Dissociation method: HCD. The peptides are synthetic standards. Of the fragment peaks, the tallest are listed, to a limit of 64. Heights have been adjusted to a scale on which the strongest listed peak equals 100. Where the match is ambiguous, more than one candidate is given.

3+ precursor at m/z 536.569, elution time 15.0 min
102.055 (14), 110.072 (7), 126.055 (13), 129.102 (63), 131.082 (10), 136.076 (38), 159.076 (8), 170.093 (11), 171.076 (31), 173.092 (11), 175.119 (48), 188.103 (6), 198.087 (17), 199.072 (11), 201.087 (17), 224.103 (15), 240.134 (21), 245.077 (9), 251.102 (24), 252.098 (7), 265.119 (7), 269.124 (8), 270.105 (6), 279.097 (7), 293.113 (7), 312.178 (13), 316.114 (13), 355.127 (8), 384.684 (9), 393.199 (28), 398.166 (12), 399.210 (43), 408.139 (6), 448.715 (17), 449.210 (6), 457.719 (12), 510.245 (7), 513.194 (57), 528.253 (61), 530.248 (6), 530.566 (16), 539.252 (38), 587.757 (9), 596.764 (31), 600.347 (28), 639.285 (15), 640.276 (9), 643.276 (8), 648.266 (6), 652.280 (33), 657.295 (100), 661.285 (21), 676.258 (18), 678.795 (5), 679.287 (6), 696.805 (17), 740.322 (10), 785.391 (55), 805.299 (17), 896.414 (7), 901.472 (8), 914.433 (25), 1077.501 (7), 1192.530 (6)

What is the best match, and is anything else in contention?
QSAEDYEKEESHR
Confidence: 99%

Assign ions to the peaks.
175.119 = y1 | 312.178 = y2 | 399.210 = y3 | 528.253 = y4 | 657.295 = y5 | 785.391 = y6 | 393.199 = y6^2 | 914.433 = y7 | 457.719 = y7^2 | 1077.501 = y8 | 539.252 = y8^2 | 1192.530 = y9 | 596.764 = y9^2 | 661.285 = y10^2 | 696.805 = y11^2 | 740.322 = y12^2 | 510.245 = y4-H2O | 639.285 = y5-H2O | 384.684 = y6-NH3^2 | 896.414 = y7-H2O | 448.715 = y7-H2O^2 | 449.210 = y7-NH3^2 | 530.248 = y8-H2O^2 | 587.757 = y9-H2O^2 | 652.280 = y10-H2O^2 | 198.087 = b2-H2O | 199.072 = b2-NH3 | 269.124 = b3-H2O | 270.105 = b3-NH3 | 398.166 = b4-H2O | 513.194 = b5-H2O | 676.258 = b6-H2O | 805.299 = b7-H2O | 188.103 = a2 | 530.566 = precursor-H2O^3 | 131.082 = internal SA-CO | 159.076 = internal SA | 173.092 = internal AE-CO | 201.087 = internal AE | 245.077 = internal ED | 251.102 = internal DY-CO | 265.119 = internal YE-CO | 279.097 = internal DY | 293.113 = internal YE | 316.114 = internal AED | 408.139 = internal EDY | 102.055 = immonium E | 110.072 = immonium H | 136.076 = immonium Y